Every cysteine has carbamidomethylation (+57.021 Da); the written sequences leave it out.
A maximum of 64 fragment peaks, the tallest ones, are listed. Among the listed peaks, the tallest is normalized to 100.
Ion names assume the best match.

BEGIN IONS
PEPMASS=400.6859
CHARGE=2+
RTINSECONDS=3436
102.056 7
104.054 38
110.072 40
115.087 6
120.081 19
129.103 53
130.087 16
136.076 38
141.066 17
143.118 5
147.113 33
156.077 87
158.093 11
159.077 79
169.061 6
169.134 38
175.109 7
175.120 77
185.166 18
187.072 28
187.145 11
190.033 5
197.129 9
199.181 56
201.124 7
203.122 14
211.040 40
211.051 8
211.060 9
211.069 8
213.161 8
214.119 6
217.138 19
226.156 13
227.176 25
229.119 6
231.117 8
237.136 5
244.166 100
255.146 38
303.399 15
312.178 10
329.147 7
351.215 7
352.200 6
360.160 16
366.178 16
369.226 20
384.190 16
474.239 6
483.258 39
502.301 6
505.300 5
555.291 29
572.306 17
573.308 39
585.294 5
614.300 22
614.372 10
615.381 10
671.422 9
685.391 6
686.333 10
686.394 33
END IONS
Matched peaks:
156.077: y_1
255.146: y_2
384.190: y_3
483.258: y_4
614.300: y_5
187.072: b_2
237.136: y_2-H2O
366.178: y_3-H2O
169.061: b_2-H2O
159.077: a_2
360.160: MVE internal
102.056: imm. E
104.054: imm. M
110.072: imm. H
Sequence: DAMVEVH
Posterior probability: 0.98
Chemical formula: C33H53N9O12S
Calculated monoisotopic mass: 799.3534 Da
Precursor mass error: +4.8 ppm
Explained intensity: 32%
Bond coverage: 5 of 6
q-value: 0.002
Precursor neutral mass: 799.357 Da
Cleavage: one end was not made by the enzyme
Residues whose order the peaks leave open: D1-A2

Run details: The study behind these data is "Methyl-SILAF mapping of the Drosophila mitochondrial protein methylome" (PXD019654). Taxon: Drosophila melanogaster. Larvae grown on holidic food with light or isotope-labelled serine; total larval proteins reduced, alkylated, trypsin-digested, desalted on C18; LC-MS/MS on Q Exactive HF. The protease used was trypsin. Fragmentation = HCD.